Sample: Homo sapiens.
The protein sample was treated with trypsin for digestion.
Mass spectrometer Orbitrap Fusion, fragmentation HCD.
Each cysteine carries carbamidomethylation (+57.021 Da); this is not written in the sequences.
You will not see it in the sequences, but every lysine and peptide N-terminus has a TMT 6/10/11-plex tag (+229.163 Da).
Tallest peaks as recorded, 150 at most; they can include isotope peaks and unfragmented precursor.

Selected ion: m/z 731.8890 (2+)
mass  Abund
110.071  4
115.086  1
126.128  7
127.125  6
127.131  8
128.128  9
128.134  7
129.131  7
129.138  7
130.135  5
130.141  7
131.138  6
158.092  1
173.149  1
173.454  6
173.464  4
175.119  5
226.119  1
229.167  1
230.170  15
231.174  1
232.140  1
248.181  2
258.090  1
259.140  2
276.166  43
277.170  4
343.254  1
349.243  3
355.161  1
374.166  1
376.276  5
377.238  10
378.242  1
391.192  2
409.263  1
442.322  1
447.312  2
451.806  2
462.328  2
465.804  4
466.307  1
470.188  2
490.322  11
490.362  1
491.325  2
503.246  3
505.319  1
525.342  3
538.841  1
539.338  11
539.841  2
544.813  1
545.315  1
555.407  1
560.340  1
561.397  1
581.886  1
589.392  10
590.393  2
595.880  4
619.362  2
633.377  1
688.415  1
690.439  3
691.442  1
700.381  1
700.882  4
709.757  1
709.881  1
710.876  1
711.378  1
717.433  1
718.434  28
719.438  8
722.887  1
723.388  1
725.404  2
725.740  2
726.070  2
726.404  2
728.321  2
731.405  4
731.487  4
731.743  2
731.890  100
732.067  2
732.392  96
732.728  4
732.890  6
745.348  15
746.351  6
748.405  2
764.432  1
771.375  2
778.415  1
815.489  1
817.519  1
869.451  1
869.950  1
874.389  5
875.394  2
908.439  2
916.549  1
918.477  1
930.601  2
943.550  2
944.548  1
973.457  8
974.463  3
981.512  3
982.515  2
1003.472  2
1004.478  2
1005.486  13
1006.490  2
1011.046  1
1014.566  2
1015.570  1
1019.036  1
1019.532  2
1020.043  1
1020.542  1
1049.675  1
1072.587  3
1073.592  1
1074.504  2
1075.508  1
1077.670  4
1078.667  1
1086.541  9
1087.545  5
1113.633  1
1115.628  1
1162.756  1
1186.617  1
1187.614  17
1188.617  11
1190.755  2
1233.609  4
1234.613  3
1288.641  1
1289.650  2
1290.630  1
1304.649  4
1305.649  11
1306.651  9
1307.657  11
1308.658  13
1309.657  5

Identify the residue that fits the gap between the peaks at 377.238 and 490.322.
Gap of 113.084 observed, consistent with residue mass 113.084 for leucine or isoleucine (L/I).

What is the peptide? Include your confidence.
FLVEPQEDTR
Confidence: 99%

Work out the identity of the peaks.
175.119 is y1+, 276.166 is y2+, 391.192 is y3+, 745.348 is y6+, 874.389 is y7+, 973.457 is y8+, 1086.541 is y9+, 377.238 is b1+, 490.322 is b2+, 589.392 is b3+, 718.434 is b4+, 815.489 is b5+, 943.550 is b6+, 1072.587 is b7+, 1187.614 is b8+, 158.092 is y1-NH3+, 259.140 is y2-NH3+, 374.166 is y3-NH3+, 728.321 is y6-NH3+, 349.243 is a1+, 462.328 is a2+, 561.397 is a3+, 690.439 is a4+, 722.887 is prec-H2O++, 731.890 is prec++, 226.119 is PQ internal, 355.161 is EPQ internal, 470.188 is PQED internal, 230.170 is intact tag, 126.128 is tag reporter, 127.125 is tag reporter, 127.131 is tag reporter, 128.128 is tag reporter, 128.134 is tag reporter, 129.131 is tag reporter, 129.138 is tag reporter, 130.135 is tag reporter, 130.141 is tag reporter, 131.138 is tag reporter, 231.174 is intact tag M+1, 277.170 is y2+ M+1, 378.242 is b1+ M+1, 491.325 is b2+ M+1, 590.393 is b3+ M+1, 691.442 is a4+ M+1, 719.438 is b4+ M+1, 723.388 is prec-H2O++ M+1, 732.392 is prec++ M+1, 732.890 is prec++ M+2, 746.351 is y6+ M+1, 875.394 is y7+ M+1, 944.548 is b6+ M+1, 974.463 is y8+ M+1, 1073.592 is b7+ M+1, 1087.545 is y9+ M+1, 1188.617 is b8+ M+1

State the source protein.
Ubiquitin carboxyl-terminal hydrolase 11 (USP11, P51784), residues 232 to 241.